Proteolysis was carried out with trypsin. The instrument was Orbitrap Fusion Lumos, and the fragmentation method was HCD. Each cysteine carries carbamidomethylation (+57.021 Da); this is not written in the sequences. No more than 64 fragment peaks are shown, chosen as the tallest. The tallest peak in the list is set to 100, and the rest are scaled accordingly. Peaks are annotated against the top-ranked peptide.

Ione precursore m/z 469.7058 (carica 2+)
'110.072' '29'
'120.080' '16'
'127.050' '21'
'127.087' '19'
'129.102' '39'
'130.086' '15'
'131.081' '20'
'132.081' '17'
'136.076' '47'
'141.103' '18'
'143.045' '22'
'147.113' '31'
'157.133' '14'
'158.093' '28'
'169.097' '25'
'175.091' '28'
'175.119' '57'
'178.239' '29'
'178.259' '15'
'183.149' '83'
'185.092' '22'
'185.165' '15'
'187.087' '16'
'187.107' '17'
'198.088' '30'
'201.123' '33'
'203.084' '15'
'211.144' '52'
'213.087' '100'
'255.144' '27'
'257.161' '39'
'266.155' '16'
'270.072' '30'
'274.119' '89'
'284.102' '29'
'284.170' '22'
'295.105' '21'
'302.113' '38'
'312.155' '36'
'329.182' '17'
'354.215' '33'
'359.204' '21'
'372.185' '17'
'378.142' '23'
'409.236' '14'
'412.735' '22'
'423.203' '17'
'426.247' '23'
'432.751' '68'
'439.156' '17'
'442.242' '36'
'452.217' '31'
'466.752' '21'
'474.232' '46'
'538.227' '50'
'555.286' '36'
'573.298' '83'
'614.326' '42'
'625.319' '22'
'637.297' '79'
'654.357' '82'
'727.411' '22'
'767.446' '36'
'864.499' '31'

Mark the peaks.
y_1-NH3 158.093, y_1 175.119, a_2 274.119, b_2-H2O 284.102, b_2 302.113, y_3-CH4SO 359.204, y_3 423.203, y_4-CH4SO 474.232, y_4 538.227, y_5-CH4SO 573.298, y_5 637.297

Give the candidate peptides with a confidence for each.
DWVDM(ox)TR (95%)

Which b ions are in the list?
b2.